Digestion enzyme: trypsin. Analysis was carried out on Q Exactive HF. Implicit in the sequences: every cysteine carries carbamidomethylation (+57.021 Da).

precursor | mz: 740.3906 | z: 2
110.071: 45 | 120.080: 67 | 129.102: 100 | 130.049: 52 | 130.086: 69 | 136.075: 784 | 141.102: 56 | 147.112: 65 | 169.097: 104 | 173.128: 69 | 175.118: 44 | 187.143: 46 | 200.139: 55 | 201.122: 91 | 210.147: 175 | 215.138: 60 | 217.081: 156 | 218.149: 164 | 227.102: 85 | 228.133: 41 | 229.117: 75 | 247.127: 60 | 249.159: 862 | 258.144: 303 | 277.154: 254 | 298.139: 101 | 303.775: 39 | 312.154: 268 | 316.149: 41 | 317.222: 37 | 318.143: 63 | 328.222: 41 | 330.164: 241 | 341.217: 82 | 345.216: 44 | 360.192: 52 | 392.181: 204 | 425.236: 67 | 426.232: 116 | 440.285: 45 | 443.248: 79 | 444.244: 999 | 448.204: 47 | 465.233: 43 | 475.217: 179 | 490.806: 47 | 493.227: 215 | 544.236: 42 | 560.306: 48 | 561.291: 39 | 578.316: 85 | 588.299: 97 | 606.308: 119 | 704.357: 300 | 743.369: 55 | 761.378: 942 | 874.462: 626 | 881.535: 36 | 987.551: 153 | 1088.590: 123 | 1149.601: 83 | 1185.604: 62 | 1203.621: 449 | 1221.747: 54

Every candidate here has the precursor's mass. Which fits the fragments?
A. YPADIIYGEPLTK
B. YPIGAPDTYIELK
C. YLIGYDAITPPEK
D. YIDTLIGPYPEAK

Chosen: D (YIDTLIGPYPEAK).

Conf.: 99%
Interpreted peaks: y1 at 147.112, y2 at 218.149, y4 at 444.244, y6 at 704.357, y7 at 761.378, y8 at 874.462, y9 at 987.551, y10 at 1088.590, y11 at 1203.621, b2 at 277.154, b3 at 392.181, b4 at 493.227, b5 at 606.308, y1-H2O at 129.102, y1-NH3 at 130.086, y2-H2O at 200.139, y2-NH3 at 201.122, y3-NH3 at 330.164, y4-H2O at 426.232, y7-H2O at 743.369, y11-H2O at 1185.604, b4-H2O at 475.217, b5-H2O at 588.299, a2 at 249.159, a4 at 465.233, a5 at 578.316, internal TL-CO at 187.143, internal TL at 215.138, internal DT at 217.081, internal PE at 227.102, internal ID at 229.117, internal PEA at 298.139, internal GPY at 318.143, internal TLI at 328.222, internal IDTL at 443.248, immonium Y at 136.075